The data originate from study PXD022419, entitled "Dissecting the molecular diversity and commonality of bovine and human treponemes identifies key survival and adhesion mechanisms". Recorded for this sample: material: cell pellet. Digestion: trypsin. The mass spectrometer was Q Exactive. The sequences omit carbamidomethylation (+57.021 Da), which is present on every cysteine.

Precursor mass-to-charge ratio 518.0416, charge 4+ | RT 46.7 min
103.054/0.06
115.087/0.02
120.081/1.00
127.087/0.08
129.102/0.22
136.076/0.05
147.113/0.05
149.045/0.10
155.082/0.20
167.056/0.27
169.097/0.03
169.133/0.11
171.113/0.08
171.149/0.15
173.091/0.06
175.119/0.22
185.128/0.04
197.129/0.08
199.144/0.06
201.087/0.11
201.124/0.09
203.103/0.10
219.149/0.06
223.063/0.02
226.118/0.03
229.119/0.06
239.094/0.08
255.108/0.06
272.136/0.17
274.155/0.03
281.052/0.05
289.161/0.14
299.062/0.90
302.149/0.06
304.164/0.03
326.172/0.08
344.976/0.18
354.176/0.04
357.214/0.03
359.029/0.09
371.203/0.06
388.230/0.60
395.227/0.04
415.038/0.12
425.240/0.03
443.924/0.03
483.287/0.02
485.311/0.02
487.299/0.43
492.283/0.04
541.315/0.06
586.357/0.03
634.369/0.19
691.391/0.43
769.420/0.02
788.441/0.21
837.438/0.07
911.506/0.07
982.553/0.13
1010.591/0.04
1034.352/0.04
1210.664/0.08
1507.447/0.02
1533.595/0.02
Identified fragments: {"y1": 175.119, "y2": 289.161, "y3": 388.230, "y4": 487.299, "y5": 634.369, "y6": 691.391, "y7": 788.441, "b3": 357.214, "b4": 485.311, "b5": 586.357, "b9": 1010.591, "b10^2": 541.315, "b11": 1210.664, "y2-NH3": 272.136, "y3-NH3": 371.203, "internal PG-CO": 127.087, "internal PG": 155.082, "internal AP": 169.097, "internal PV-CO": 169.133, "internal VA": 171.113, "internal VV-CO": 171.149, "internal AE-CO": 173.091, "internal PV": 197.129, "internal VV": 199.144, "internal AE": 201.087, "internal LD-CO": 201.124, "internal APG": 226.118, "internal LD": 229.119, "internal PGF": 302.149, "internal GFV": 304.164, "internal PVE": 326.172, "internal PVEV": 425.240, "imm. F": 120.081}
Peptide call: KLDKTPVEVAEAPGFVVNR (prob. 0.99)
PTMs: none
Theoretical neutral mass: 2068.1317 Da
Mass error: +2.7 ppm
Matched intensity: 62%
Bond coverage: 13 of 18
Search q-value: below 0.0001
Source protein: 3-hydroxybutyryl-CoA dehydrogenase (hbd, A0A0B7GU11)
Protein positions: 168-186
Observed mass: 2068.137 Da
Residues the ladder does not order: K1-D3, P6-V9